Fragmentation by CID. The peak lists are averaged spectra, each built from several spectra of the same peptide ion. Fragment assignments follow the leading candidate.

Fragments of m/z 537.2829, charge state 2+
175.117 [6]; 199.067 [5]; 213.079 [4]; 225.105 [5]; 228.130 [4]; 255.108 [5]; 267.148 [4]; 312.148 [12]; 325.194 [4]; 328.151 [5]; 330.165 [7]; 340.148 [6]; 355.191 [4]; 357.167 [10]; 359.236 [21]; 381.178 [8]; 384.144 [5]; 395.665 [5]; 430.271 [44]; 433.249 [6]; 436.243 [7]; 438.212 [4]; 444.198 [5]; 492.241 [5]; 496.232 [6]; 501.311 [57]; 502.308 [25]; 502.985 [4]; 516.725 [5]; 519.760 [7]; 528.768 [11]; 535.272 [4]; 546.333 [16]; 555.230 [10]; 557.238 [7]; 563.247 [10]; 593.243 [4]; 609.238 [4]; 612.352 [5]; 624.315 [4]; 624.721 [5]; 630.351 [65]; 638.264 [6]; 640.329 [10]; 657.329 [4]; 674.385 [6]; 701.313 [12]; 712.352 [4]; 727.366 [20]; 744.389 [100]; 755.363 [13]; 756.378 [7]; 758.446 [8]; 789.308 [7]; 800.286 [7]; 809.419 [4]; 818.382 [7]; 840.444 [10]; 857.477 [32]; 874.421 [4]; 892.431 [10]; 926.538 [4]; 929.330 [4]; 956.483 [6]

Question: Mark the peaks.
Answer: y1 +R (175.117), y3 +AL (359.236), y4 +A (430.271), y5 +A (501.311), y6 +E (630.351), y7 +N (744.389), y8 +L (857.477), b3 +ESL (330.165), b4 +N (444.198), y7-NH3 (727.366), y8-NH3 (840.444), b2-H2O (199.067), b3-H2O (312.148), b5-H2O (555.230), precursor-NH3++ (528.768), internal LN (228.130), y5 isotope (502.308)

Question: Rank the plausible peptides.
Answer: {"ESLNEAAALR": "firm, 99%"}